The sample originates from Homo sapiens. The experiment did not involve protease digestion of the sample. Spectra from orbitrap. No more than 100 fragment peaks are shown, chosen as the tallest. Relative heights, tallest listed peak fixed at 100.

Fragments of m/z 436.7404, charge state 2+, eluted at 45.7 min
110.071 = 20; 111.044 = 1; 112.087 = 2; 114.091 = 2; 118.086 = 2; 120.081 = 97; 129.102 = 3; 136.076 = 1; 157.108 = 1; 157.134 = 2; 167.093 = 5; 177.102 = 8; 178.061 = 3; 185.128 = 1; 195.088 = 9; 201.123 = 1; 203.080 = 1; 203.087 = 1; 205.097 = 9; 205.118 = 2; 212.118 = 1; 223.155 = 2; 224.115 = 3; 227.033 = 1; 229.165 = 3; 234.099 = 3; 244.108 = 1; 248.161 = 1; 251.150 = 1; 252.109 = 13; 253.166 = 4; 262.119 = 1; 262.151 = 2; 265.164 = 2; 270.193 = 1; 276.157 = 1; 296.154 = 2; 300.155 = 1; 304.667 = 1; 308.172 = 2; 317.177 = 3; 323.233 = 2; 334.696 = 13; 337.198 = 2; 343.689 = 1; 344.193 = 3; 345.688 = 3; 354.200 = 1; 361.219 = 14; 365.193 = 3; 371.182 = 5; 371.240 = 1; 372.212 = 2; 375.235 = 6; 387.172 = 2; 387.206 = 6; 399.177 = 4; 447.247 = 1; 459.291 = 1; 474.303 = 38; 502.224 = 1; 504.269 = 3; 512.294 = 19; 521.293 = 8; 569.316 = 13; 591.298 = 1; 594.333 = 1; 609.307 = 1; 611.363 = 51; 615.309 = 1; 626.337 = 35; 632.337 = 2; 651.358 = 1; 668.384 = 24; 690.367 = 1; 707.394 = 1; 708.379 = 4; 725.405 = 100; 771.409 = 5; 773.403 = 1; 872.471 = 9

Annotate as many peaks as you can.
110.071 imm(H), 112.087 imm(R-NH3), 118.086 y1, 120.081 imm(F), 167.093 int(GH-CO), 177.102 a2, 195.088 int(GH), 205.097 b2, 205.118 y2, 223.155 int(HI-CO), 244.108 b3-H2O, 251.150 int(HI), 252.109 int(GGH), 262.119 b3, 270.193 int(IR), 308.172 int(GHI), 334.696 y6 2+, 344.193 y3-NH3, 354.200 y7-H2O 2+, 361.219 y3, 365.193 int(GGHI), 371.182 a4, 399.177 b4, 474.303 y4, 594.333 y5-NH3, 611.363 y5, 651.358 y6-NH3, 668.384 y6, 707.394 y7-H2O, 708.379 y7-NH3, 725.405 y7, 872.471 parent

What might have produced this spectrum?
FGGHIRSV, very high, 99%

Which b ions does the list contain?
b2, b3 and b4.

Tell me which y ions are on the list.
y1, y2, y3, y4, y5, y6 and y7.